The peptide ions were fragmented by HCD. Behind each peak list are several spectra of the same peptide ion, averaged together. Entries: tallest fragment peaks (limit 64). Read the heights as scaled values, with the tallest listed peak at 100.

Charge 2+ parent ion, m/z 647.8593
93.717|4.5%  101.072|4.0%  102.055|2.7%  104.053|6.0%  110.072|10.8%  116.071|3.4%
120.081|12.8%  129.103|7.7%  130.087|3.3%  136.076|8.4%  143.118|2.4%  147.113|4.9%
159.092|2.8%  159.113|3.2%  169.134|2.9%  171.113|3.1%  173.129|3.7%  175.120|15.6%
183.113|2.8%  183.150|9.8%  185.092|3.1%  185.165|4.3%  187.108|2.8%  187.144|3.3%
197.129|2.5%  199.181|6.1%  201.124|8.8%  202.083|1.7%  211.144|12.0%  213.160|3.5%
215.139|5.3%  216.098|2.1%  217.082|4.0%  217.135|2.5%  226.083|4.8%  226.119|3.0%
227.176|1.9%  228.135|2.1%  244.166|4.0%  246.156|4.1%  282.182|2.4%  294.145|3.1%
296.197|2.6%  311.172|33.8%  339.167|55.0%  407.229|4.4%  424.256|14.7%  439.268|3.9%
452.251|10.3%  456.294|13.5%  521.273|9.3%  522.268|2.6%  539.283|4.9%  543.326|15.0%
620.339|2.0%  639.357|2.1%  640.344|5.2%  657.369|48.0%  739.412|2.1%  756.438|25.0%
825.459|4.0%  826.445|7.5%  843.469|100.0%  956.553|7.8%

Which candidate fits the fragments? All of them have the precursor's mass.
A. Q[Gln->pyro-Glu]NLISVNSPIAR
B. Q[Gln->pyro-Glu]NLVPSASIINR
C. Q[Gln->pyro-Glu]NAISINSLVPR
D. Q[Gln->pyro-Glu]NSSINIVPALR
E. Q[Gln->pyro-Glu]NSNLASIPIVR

Option A. b and y ions matched in the spectrum: 12 for A, 4 for B, 2 for C, 3 for D and 2 for E.

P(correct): 0.99
Peak labels:
843.47	y8
339.17	b3
657.37	y6
311.17	a3
756.44	y7
175.12	y1
543.33	y5
424.26	a4
456.29	y4
211.14	int. PI
452.25	b4
183.15	int. PI-28
521.27	b5-18
201.12	int. IS
956.55	y9
826.45	y8-17
199.18	int. LI-28
640.34	y6-17
539.28	b5
226.08	b2
246.16	y2
825.46	y8-18
439.27	y4-17
173.13	int. IS-28
159.11	int. SV-28
185.09	int. SP
187.11	int. SV
183.11	int. IS-18
522.27	b5-18 M+1
282.18	int. PIA
228.14	int. NL
739.41	y7-17
620.34	b6-18
227.18	int. LI
202.08	int. NS